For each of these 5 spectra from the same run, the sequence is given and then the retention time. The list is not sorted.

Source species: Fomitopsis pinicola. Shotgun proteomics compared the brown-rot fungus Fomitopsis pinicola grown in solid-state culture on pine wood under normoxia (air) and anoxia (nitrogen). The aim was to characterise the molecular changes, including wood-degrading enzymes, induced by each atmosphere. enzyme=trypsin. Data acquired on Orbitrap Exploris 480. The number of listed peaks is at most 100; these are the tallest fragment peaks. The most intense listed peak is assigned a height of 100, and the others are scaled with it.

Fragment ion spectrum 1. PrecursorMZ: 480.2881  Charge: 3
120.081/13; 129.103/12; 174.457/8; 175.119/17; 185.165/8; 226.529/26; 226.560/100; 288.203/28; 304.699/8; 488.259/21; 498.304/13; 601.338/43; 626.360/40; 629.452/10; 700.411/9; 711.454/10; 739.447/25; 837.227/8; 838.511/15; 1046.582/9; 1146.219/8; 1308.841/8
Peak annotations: y1 = 175.119; y4 = 488.259; y5 = 601.338; y6 = 700.411; b4 = 498.304; b5 = 626.360; b6 = 739.447; b7 = 838.511; a6 = 711.454
Proposed sequence: LRLDQLVIQQGR
Reliability: 99%
Not ruled out: nothing close
tR = 58.1 min

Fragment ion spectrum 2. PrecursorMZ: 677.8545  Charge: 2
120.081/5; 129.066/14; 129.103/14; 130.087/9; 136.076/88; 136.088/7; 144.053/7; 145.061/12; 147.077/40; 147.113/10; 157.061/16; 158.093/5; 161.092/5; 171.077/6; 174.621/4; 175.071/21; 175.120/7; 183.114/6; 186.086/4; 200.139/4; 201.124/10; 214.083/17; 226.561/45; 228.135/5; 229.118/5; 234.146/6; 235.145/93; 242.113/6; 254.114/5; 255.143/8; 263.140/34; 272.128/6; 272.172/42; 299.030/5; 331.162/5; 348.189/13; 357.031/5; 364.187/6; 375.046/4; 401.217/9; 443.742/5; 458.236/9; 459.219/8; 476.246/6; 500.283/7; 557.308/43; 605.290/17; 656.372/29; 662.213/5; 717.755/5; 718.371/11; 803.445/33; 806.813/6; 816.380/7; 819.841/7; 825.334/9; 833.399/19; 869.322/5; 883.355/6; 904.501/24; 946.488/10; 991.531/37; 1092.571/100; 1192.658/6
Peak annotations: y1 = 175.120; y2 = 272.172; y3 = 401.217; y4 = 500.283; y5 = 557.308; y6 = 656.372; y7 = 803.445; y8 = 904.501; y9 = 991.531; y10 = 1092.571; b2 = 263.140; b3 = 364.187; y1-NH3 = 158.093; y2-NH3 = 255.143; y8-H2O++ = 443.742; a2 = 235.145; internal VT-H2O = 183.114; internal VT = 201.124; internal VE = 229.118; imm(F) = 120.081; imm(Y) = 136.076
Proposed sequence: YVTSTFVGVEPR
Reliability: 99%
Not ruled out: nothing close
tR = 52.1 min

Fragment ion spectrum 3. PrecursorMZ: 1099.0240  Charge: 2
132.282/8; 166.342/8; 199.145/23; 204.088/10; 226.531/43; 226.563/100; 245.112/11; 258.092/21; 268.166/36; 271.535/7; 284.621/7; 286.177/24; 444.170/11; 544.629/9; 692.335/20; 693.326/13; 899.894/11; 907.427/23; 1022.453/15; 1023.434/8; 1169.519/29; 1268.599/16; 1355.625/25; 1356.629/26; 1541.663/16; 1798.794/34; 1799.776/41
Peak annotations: y5 = 692.335; y7 = 907.427; y8 = 1022.453; y9 = 1169.519; y10 = 1268.599; y11 = 1355.625; y14 = 1798.794; y14++ = 899.894; b2 = 199.145; b3 = 286.177; b3-H2O = 268.166; internal PC[+57.0215] = 258.092; internal PC[+57.0215]W = 444.170; y11 isotope = 1356.629
Proposed sequence: VVSLPC[+57.0215]WSVFDSQPQEYR
Reliability: 99%
Not ruled out: nothing close
tR = 88.7 min

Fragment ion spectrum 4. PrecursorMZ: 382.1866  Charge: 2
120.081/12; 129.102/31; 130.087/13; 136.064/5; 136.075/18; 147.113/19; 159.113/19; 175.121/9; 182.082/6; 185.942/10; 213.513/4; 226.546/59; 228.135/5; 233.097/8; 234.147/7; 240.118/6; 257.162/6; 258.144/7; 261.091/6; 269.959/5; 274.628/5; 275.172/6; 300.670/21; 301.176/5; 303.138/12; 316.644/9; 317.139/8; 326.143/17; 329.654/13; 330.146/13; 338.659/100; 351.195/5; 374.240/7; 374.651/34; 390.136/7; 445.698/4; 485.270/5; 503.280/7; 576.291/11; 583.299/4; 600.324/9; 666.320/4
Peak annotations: y1 = 147.113; y3 = 275.172; y4 = 374.240; y5 = 503.280; b2 = 261.091; b3 = 390.136; y1-H2O = 129.102; y1-NH3 = 130.087; y3-H2O = 257.162; y3-NH3 = 258.144; y5-H2O = 485.270; a2 = 233.097
Proposed sequence: MEEVAGK
Reliability: 95%
Not ruled out: nothing close
tR = 14.7 min

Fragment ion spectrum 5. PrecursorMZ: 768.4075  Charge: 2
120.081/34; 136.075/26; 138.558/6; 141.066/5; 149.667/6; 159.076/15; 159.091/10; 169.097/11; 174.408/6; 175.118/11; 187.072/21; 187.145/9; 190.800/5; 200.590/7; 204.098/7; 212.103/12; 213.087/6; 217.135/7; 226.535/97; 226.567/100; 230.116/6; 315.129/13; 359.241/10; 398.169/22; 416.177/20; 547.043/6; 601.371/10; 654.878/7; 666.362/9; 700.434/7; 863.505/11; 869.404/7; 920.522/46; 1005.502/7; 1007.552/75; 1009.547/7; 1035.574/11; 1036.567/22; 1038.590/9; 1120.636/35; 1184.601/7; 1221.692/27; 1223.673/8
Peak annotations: y1 = 175.118; y3 = 359.241; y5 = 601.371; y6 = 700.434; y7 = 863.505; y8 = 920.522; y9 = 1007.552; y10 = 1120.636; y11 = 1221.692; b2 = 187.072; b3 = 315.129; b4 = 416.177; y12-H2O++ = 666.362; b4-H2O = 398.169; a2 = 159.076; internal QT-H2O = 212.103; internal QT = 230.116; imm(Y) = 136.075
Proposed sequence: DAQTLSGYVLEALR
Reliability: 99%
Not ruled out: nothing close
tR = 97.1 min